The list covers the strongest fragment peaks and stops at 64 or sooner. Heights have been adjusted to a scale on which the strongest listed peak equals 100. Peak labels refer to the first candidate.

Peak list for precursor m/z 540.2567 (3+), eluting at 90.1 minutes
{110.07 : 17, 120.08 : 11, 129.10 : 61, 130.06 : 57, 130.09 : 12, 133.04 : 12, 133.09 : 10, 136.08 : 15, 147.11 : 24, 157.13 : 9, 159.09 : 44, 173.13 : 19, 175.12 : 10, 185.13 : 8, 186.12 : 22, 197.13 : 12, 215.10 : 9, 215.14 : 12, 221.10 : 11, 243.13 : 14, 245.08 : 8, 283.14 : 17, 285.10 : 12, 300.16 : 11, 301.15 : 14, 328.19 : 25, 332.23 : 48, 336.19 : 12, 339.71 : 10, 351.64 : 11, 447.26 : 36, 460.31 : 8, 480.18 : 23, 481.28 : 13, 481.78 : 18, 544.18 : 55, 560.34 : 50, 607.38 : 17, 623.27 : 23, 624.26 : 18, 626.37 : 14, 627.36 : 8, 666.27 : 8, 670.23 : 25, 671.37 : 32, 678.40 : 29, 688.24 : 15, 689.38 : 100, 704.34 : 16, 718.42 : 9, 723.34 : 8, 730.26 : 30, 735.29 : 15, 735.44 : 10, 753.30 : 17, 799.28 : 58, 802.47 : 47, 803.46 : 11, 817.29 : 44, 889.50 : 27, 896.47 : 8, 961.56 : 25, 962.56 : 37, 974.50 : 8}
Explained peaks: 689.38 -> y6 | 129.10 -> y1-H2O | 799.28 -> b7-H2O | 544.18 -> b5 | 560.34 -> y5 | 332.23 -> y3 | 802.47 -> y7 | 817.29 -> b7 | 159.09 -> W immonium | 447.26 -> y4 | 671.37 -> y6-H2O | 730.26 -> b6 | 889.50 -> y8 | 147.11 -> y1 | 480.18 -> b5-CH4SO | 186.12 -> int(GK) | 110.07 -> H immonium | 753.30 -> b7-CH4SO | 243.13 -> int(IE) | 301.15 -> int(DGK) | 130.09 -> y1-NH3 | 215.14 -> int(IE-CO) | 285.10 -> b2 | 336.19 -> y6-H2O^2 | 221.10 -> b2-CH4SO | 666.27 -> b6-CH4SO
Ranking: {"HM(+15.99)GSDWSIEIDGKK": "99%"}
PTMs: oxidation on M2
Monoisotopic mass: 1617.7457 Da
Precursor mass error: +1.6 ppm
Explained intensity: 58%
Bond coverage: 9 of 13
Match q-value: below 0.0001
Protein match: Chaperone protein DnaK (dnaK, P9WMJ9)
Protein positions: 72-85
Taxon: Mycobacterium tuberculosis
Precursor neutral mass: 1617.748 Da
Order not fixed by the main ion series: H1-M2, G3-D5, G12-K13
Likely co-fragmented peptide: DKYTDVC(+57.02)QFTLVK [z=3] - 460.31 -> y4 | 607.38 -> y5 | 623.27 -> b5 | 735.44 -> y6

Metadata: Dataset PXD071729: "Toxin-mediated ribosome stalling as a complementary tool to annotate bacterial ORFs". Species of origin: Mycobacterium tuberculosis H37Rv. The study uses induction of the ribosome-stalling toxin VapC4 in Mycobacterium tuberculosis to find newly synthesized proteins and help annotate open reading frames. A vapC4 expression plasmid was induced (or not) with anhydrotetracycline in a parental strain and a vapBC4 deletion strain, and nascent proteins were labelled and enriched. Digestion: trypsin. The data come from Orbitrap Eclipse.